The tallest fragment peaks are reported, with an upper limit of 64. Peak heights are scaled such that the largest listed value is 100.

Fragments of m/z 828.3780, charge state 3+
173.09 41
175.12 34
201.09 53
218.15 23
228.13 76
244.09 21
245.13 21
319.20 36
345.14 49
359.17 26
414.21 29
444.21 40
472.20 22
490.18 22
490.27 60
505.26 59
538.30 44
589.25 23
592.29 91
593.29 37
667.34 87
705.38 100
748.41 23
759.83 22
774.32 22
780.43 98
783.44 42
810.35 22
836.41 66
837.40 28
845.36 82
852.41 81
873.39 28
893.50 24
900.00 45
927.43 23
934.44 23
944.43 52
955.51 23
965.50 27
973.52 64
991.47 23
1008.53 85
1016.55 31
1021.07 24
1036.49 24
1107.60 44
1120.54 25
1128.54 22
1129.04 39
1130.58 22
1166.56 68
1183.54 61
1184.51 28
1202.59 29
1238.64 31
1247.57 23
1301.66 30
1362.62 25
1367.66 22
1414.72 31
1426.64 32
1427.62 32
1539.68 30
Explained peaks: 218.15 is y2 +AK; 319.20 is y3 +T; 505.26 is y5 +GE; 592.29 is y6 +S; 705.38 is y7 +L; 852.41 is y8 +M(+15.99); 965.50 is y9 +I; 1183.54 is y11 +DC; 1426.64 is y14 +DGA; 1539.68 is y15 +L; 201.09 is b2 +AE; 490.18 is b5 +SSD; 589.25 is b6 +V; 774.32 is b8 +AN; 845.36 is b9 +A; 944.43 is b10 +V; 1362.62 is y14-CH4SO; 173.09 is a2; 244.09 is int DGA
Suggested sequence: AESSDVANAVLDGADCIM(+15.99)LSGETAK (confident, 99%)
Theoretical neutral mass: 2482.1203 Da
Error: -3.3 ppm
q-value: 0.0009
Order not shown by the fragments: A1-E2, S3-D5, A7-N8, D12-A14, D15-C16, G21-E22, A24-K25

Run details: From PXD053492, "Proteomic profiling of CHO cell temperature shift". Sample origin: Cricetulus griseus. Sample details: strain: CHO-K1 (monoclonal antibody producing); material: cells; medium: SFM-II; treatment: 37 °C (no shift). Enzyme: trypsin. Acquisition: HCD on Orbitrap Eclipse.